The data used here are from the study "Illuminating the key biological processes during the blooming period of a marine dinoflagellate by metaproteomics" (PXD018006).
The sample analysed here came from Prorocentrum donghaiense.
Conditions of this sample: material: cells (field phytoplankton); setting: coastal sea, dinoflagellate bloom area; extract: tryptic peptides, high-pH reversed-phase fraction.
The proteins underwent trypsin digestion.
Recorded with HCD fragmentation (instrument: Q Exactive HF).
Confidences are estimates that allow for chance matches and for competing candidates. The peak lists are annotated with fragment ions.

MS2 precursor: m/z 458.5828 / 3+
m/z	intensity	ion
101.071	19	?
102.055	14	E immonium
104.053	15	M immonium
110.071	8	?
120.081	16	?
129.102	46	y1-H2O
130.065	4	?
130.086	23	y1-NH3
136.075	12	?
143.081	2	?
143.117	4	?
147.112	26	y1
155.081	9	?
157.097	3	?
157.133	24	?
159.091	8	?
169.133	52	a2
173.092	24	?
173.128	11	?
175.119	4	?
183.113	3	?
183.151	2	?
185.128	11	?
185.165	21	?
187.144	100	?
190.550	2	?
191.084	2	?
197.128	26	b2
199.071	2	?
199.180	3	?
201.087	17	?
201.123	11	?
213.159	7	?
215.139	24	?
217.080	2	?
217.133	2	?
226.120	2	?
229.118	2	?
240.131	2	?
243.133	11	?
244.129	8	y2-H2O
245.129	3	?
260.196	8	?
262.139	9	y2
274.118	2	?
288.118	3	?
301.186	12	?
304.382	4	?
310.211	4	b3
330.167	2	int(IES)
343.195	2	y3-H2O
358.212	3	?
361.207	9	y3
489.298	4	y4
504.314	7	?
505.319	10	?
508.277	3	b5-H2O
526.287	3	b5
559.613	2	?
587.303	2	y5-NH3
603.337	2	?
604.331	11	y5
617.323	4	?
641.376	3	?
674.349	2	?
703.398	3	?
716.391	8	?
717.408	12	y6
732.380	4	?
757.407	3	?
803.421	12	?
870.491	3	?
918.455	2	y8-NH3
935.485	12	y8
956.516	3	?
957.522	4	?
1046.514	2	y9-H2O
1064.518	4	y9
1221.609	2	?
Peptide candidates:
#1 PVIESMLDKVDK (confident, 99%)
Mods: none | Calculated monoisotopic mass: 1372.7272 Da | Mass error: -0.5 ppm | Explained intensity: 37% | Bonds covered: 10 of 11 | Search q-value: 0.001 | Protein: Phosphoglycerate kinase (PCOR1329_LOCUS83830, A0ABN9Y9N3) | Location: 498-509 | Observed mass: 1372.727 Da | Peptide ends: one end was not made by the enzyme | Residues the ladder does not order: P1-V2